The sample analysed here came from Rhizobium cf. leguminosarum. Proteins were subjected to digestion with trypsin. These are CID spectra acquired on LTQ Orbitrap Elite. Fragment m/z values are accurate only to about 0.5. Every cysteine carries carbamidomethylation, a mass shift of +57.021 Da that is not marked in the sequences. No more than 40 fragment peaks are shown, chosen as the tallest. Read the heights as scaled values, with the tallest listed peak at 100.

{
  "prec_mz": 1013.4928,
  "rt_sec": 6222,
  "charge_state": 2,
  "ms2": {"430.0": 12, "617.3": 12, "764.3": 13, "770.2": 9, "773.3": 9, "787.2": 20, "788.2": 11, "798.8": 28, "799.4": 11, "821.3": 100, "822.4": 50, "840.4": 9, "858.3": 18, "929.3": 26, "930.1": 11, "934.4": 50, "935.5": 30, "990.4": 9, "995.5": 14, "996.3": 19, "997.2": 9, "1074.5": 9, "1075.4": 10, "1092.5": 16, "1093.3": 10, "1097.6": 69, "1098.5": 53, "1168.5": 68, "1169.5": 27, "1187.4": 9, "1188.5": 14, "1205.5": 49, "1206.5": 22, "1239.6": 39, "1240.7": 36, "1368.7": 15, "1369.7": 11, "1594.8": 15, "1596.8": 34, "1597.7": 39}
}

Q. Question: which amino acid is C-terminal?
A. That is lysine (K).

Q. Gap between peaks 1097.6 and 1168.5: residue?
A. The step is 70.9; alanine (A) has residue mass 71.0 and matches it.

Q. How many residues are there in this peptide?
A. Length: 18 residues.

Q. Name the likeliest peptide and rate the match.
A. VTNDPMEAAYIGFNAWVK, probability 0.99

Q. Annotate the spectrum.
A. y5 = 617.3; y6 = 764.3; y7 = 821.3; y8 = 934.4; y9 = 1097.6; y10 = 1168.5; y11 = 1239.6; y12 = 1368.7; y14 = 1596.8; y14 2+ = 798.8; b7 = 787.2; b8 = 858.3; b9 = 929.3; b10 = 1092.5; b11 = 1205.5; b15 = 1594.8; b7-NH3 = 770.2; b8-H2O = 840.4; b10-H2O = 1074.5; b10-NH3 = 1075.4; b11-NH3 = 1188.5; b7 iso1 = 788.2; y7 iso1 = 822.4; b9 iso1 = 930.1; y8 iso1 = 935.5; b10 iso1 = 1093.3; y9 iso1 = 1098.5; y10 iso1 = 1169.5; b11 iso1 = 1206.5; y11 iso1 = 1240.7; y12 iso1 = 1369.7; y14 iso1 = 1597.7